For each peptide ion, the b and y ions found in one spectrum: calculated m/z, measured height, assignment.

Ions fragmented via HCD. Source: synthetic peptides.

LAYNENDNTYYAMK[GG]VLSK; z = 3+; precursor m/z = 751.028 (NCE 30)
* 147.113  19 "y_1"
* 185.128  53 "b_2"
* 234.145  60 "y_2"
* 344.721  1 "y_5++"
* 347.229  42 "y_3"
* 348.192  8 "b_3"
* 410.241  8 "y_6++"
* 445.760  8 "y_7++"
* 446.297  42 "y_4"
* 462.235  6 "b_4"
* 527.292  14 "y_8++"
* 591.277  8 "b_5"
* 608.823  3 "y_9++"
* 659.347  2 "y_10++"
* 688.435  41 "y_5"
* 705.320  2 "b_6"
* 716.369  2 "y_11++"
* 773.882  2 "y_12++"
* 819.476  58 "y_6"
* 830.904  5 "y_13++"
* 890.513  100 "y_7"
* 895.425  8 "y_14++"
* 934.390  6 "b_8"
* 952.446  7 "y_15++"
* 1033.978  8 "y_16++"
* 1035.438  13 "b_9"
* 1053.576  85 "y_8"
* 1069.497  4 "y_17++"
* 1198.501  4 "b_10"
* 1216.639  29 "y_9"
* 1317.687  8 "y_10"
* 1431.730  6 "y_11"
* 1546.757  3 "y_12"
* 1660.800  3 "y_13"

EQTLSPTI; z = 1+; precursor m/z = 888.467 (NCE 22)
* 233.150  3 "y_2"
* 258.108  10 "b_2"
* 330.202  97 "y_3"
* 359.156  13 "b_3"
* 417.234  64 "y_4"
* 472.240  15 "b_4"
* 530.318  8 "y_5"
* 559.272  100 "b_5"
* 631.366  14 "y_6"
* 656.325  4 "b_6"
* 757.373  10 "b_7"

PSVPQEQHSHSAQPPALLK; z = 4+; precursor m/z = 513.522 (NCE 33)
* 147.113  19 "y_1"
* 185.092  29 "b_2"
* 260.197  14 "y_2"
* 271.189  3 "y_5++"
* 284.160  19 "b_3"
* 319.715  28 "y_6++"
* 373.281  8 "y_3"
* 376.512  7 "b_10+++"
* 381.213  1 "b_4"
* 405.523  13 "b_11+++"
* 429.202  5 "b_12+++"
* 444.318  5 "y_4"
* 471.888  14 "b_13+++"
* 509.272  6 "b_5"
* 531.309  1 "y_10++"
* 541.371  41 "y_5"
* 564.265  11 "b_10++"
* 589.976  18 "y_16+++"
* 607.781  8 "b_11++"
* 638.314  5 "b_6"
* 638.424  100 "y_6"
* 643.300  11 "b_12++"
* 707.329  20 "b_13++"
* 755.855  2 "b_14++"
* 766.482  3 "y_7"
* 771.905  4 "y_14++"
* 837.519  3 "y_8"
* 839.900  3 "b_16++"
* 884.460  8 "y_16++"
* 903.432  1 "b_8"
* 924.551  3 "y_9"
* 1413.651  1 "b_13"